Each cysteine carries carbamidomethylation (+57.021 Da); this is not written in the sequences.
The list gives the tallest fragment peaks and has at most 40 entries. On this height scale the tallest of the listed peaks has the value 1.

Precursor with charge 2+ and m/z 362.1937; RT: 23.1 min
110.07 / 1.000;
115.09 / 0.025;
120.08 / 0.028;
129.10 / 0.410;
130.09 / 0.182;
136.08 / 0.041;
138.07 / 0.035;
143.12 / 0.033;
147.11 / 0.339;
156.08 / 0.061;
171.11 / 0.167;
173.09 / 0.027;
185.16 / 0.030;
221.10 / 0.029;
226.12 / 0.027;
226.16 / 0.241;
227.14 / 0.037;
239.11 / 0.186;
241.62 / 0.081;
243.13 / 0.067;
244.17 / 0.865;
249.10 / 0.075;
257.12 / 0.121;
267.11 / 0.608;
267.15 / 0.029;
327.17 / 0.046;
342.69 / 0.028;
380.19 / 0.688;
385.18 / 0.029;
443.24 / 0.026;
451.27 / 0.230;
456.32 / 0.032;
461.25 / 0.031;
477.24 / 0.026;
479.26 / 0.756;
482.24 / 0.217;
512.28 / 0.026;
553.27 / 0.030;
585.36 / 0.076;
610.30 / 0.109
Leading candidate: LGAPQTH
Chance of being right: 99%
Lower-ranked matches: none close
Elemental formula: C31H50N10O10; Monoisotopic mass: 722.3711 Da; Bond coverage: 6 of 6; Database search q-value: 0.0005; Termini: one end was not made by the enzyme; Stretches of unproven order: none
Assignments:
- immonium H, 110.07
- y1-H2O, 138.07
- a2, 143.12
- y1, 156.08
- b2, 171.11
- internal-GAP, 226.12
- y2-H2O, 239.11
- y4++, 241.62
- y2, 257.12
- internal-PQT, 327.17
- y3, 385.18
- y4, 482.24
- y5, 553.27
- y6, 610.30

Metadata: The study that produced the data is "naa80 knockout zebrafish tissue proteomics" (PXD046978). Taxonomy: Danio rerio. Recorded for this sample: material: gut; genotype: wild type. Peptides were produced with trypsin as the protease. Run on Orbitrap Exploris 480, fragmented with HCD.